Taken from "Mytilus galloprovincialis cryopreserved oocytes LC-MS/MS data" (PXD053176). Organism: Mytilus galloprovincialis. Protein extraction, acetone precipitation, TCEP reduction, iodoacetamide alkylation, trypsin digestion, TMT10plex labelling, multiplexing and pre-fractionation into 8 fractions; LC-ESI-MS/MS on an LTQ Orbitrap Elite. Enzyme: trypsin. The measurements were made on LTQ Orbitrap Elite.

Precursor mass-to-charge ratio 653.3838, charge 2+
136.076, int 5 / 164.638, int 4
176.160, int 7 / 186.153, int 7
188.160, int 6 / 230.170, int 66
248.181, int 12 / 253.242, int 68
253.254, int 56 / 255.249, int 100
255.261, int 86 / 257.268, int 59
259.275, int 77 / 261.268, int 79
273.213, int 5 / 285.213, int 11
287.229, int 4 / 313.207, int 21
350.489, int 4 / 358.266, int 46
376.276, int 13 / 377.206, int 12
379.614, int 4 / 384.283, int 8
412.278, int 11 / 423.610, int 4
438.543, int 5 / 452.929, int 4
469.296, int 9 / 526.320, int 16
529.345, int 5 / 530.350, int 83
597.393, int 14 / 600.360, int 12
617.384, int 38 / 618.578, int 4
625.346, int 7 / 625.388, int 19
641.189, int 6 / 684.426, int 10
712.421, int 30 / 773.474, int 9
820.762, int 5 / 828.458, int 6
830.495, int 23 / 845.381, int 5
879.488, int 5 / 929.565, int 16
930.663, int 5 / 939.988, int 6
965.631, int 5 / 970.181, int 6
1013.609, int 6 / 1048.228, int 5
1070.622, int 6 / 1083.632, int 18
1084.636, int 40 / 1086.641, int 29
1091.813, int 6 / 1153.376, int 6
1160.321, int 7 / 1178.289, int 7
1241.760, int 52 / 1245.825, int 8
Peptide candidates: {"[+229.1629]-M[+15.9949]VGGVSPGK[+229.1629]": 0.99}
Mods: a TMT 6/10/11-plex tag on the N-terminus, oxidation on M1 and a TMT 6/10/11-plex tag on K9 | Calculated mass: 1304.7528 Da | Precursor error: +0.2 ppm | Share of listed intensity explained: 30% | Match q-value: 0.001 | From protein: Succinate--CoA ligase [ADP/GDP-forming] subunit alpha, mitochondrial (MGAL_10B010943, A0A8B6FPV0) | Residues: 62-70 | Observed mass: 1304.753 Da | Residues the ladder does not order: G4-V5, P7-G8
Annotated peaks:
136.076, int 5 (?) / 164.638, int 4 (?)
176.160, int 7 (?) / 186.153, int 7 (?)
188.160, int 6 (?) / 230.170, int 66 (tag ion)
248.181, int 12 (?) / 253.242, int 68 (?)
253.254, int 56 (?) / 255.249, int 100 (?)
255.261, int 86 (?) / 257.268, int 59 (?)
259.275, int 77 (?) / 261.268, int 79 (?)
273.213, int 5 (?) / 285.213, int 11 (?)
287.229, int 4 (?) / 313.207, int 21 (?)
350.489, int 4 (?) / 358.266, int 46 (y1-18)
376.276, int 13 (y1) / 377.206, int 12 (b1)
379.614, int 4 (?) / 384.283, int 8 (?)
412.278, int 11 (b2-64) / 423.610, int 4 (?)
438.543, int 5 (?) / 452.929, int 4 (?)
469.296, int 9 (b3-64) / 526.320, int 16 (b4-64)
529.345, int 5 (?) / 530.350, int 83 (y3)
597.393, int 14 (?) / 600.360, int 12 (y4-17)
617.384, int 38 (y4) / 618.578, int 4 (?)
625.346, int 7 (?) / 625.388, int 19 (b5-64)
641.189, int 6 (?) / 684.426, int 10 (?)
712.421, int 30 (b6-64) / 773.474, int 9 (y6)
820.762, int 5 (?) / 828.458, int 6 (?)
830.495, int 23 (y7) / 845.381, int 5 (?)
879.488, int 5 (?) / 929.565, int 16 (y8)
930.663, int 5 (?) / 939.988, int 6 (?)
965.631, int 5 (?) / 970.181, int 6 (?)
1013.609, int 6 (?) / 1048.228, int 5 (?)
1070.622, int 6 (?) / 1083.632, int 18 (?)
1084.636, int 40 (?) / 1086.641, int 29 (?)
1091.813, int 6 (?) / 1153.376, int 6 (?)
1160.321, int 7 (?) / 1178.289, int 7 (?)
1241.760, int 52 (?) / 1245.825, int 8 (?)